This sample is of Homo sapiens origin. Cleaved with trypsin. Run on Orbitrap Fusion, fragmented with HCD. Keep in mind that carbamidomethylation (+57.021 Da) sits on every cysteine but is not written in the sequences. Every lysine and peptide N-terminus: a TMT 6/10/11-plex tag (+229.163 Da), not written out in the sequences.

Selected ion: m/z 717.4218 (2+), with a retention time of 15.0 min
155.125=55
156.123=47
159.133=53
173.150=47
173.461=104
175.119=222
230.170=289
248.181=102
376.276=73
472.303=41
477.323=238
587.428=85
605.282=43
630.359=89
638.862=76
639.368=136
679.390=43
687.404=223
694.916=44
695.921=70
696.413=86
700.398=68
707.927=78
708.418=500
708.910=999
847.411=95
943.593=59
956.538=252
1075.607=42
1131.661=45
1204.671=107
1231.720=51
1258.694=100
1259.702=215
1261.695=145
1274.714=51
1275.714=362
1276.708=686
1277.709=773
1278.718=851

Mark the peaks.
{"y1": 175.12, "y5": 605.28, "y7": 847.41, "b1": 587.43, "b4": 943.59, "b4(2+)": 472.30, "b6": 1131.66, "b7": 1259.70, "b7(2+)": 630.36, "a7": 1231.72, "precursor-18(2+)": 708.42, "precursor-17(2+)": 708.91, "intact tag": 230.17}

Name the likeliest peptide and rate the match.
KELNMGQR
Conf.: 99%

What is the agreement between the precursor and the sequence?
Error +4.5 ppm vs. calculated m/z 717.4186.

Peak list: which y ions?
y1, y5 and y7.

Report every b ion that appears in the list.
b1, b4, b6 and b7.

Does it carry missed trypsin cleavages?
1; cleavage was missed after K1.